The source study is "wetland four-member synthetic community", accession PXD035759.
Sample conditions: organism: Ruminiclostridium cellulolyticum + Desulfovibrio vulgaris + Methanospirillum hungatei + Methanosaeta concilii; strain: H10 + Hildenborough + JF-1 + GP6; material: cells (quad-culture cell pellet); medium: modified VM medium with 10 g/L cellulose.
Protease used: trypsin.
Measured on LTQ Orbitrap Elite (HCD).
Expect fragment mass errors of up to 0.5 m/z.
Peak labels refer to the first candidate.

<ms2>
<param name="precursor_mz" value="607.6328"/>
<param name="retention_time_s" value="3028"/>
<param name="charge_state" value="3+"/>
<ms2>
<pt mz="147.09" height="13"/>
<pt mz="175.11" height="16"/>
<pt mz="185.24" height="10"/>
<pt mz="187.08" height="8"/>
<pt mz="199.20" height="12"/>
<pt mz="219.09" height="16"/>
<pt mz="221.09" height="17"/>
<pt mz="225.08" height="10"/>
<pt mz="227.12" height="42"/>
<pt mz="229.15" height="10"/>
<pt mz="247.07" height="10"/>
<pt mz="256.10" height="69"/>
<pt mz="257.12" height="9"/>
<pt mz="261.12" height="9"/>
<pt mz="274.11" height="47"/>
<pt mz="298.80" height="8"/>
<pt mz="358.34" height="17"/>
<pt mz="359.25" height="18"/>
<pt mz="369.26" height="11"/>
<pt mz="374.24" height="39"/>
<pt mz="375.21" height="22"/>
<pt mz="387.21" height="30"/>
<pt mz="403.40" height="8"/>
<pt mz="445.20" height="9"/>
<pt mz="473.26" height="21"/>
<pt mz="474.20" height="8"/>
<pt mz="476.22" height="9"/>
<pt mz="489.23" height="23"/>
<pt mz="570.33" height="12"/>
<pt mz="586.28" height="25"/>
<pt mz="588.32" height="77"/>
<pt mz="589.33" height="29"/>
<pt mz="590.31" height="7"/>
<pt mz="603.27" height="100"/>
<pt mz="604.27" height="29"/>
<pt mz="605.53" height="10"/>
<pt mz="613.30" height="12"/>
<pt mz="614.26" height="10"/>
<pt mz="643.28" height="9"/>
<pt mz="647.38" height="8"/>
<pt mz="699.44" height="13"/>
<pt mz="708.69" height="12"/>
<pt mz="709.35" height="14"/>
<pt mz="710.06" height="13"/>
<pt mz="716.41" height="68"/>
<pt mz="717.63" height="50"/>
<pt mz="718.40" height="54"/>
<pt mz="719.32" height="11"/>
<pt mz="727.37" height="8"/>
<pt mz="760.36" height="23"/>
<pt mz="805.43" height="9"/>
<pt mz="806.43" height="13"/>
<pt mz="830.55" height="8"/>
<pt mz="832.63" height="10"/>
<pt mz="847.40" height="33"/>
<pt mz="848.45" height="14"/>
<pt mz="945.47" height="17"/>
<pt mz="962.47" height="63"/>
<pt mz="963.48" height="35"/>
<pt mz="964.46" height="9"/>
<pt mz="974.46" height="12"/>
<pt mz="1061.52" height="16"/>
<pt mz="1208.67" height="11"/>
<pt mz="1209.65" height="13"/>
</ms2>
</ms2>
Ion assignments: 147.09 y1, 261.12 y3, 375.21 y4, 489.23 y5, 603.27 y6, 716.41 y7, 847.40 y8, 962.47 y9, 1061.52 y10, 1208.67 y11, 175.11 b2, 274.11 b3, 387.21 b4, 613.30 b6, 760.36 b7, 974.46 b9, 187.08 y2-NH3, 586.28 y6-NH3, 256.10 b3-H2O, 604.27 y6 iso1, 848.45 y8 iso1, 963.48 y9 iso1
Interpretation: SSVIPEFVDMINNNGGK
ID confidence: 99%
Not ruled out: none close
Modifications: none; Formula: C78H125N21O27S; Monoisotopic mass: 1819.8774 Da; Bonds covered: 13 of 16; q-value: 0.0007; Cleavage: one end was not made by the enzyme; Stretches of unproven order: P5-E6